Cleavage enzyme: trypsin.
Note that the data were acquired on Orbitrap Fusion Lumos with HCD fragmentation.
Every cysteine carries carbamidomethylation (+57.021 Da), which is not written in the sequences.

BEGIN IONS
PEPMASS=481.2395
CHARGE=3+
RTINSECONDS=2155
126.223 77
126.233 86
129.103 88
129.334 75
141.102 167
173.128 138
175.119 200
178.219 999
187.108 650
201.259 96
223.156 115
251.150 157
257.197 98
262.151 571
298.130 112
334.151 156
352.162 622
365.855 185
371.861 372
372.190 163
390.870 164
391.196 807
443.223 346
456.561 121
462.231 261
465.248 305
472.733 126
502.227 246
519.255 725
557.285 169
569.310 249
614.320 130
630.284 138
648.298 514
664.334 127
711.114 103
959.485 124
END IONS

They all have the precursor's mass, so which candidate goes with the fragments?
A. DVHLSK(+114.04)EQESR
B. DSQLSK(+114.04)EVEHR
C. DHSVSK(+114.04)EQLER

A = DVHLSK(+114.04)EQESR.

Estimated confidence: confident
Identified fragments: y1 at 175.119, a2 at 187.108, HL-CO internal at 223.156, HL internal at 251.150, y2 at 262.151, b3-H2O at 334.151, b3 at 352.162, K(+114.04)E internal at 372.190, y3 at 391.196, b7^2+ at 462.231, b4 at 465.248, y4-NH3 at 502.227, y4 at 519.255, y5-H2O at 630.284, y5 at 648.298